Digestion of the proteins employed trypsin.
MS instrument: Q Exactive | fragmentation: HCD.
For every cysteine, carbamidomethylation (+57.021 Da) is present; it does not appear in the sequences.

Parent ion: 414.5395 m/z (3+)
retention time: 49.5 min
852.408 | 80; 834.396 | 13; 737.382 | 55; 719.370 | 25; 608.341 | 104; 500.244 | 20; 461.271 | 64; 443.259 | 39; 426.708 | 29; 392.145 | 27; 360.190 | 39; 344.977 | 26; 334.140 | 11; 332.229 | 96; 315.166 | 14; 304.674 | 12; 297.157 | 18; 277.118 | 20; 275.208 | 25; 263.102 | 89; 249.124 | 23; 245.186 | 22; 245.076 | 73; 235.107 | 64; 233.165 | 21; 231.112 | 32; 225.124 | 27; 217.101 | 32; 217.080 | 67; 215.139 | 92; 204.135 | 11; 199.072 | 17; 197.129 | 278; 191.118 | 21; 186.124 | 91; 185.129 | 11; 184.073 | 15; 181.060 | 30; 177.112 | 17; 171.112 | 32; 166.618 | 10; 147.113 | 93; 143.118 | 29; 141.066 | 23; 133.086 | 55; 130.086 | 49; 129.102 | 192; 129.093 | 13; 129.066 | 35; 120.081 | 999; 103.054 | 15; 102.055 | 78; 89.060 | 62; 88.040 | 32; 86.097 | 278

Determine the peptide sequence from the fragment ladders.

Precursor: m/z 414.5395; charge: 3+; neutral mass: 1240.597 Da.

Stepping through the y ions from the C-terminus, beginning from water plus a proton (19.018):
y1 147.113: +128.095 = K
y2 275.208: +128.095 = K
y3 332.229: +57.021 = G
y4 461.271: +129.042 = E
y5 608.341: +147.070 = F
y6 737.382: +129.041 = E
y7 852.408: +115.026 = D
Last y -> MH+ (whole peptide): 389.20 = residues not identified by this step

These singly charged ions give only part of the sequence: <389.20>DEFEGKK.

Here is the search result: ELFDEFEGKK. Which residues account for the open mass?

The gap of 389.20 is ELF, calculated 389.195.
The peptide's calculated mass is 1240.598 Da.

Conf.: confident
Fragment ions: 86.097 = immonium L/I | 88.040 = immonium D | 102.055 = a1 | 120.081 = immonium F | 129.102 = y1-H2O | 130.086 = y1-NH3 | 147.113 = y1 | 166.618 = y3++ | 186.124 = GK internal | 215.139 = a2 | 217.080 = DE-CO internal | 225.124 = b2-H2O | 235.107 = FD-CO internal | 245.076 = DE internal | 249.124 = EF-CO internal | 263.102 = FD internal | 275.208 = y2 | 277.118 = EF internal | 297.157 = EGK-H2O internal | 304.674 = y5++ | 315.166 = EGK internal | 332.229 = y3 | 334.140 = FEG internal | 360.190 = y6-H2O++ | 392.145 = FDE internal | 426.708 = y7++ | 443.259 = y4-H2O | 461.271 = y4 | 500.244 = y8++ | 608.341 = y5 | 719.370 = y6-H2O | 737.382 = y6 | 834.396 = y7-H2O | 852.408 = y7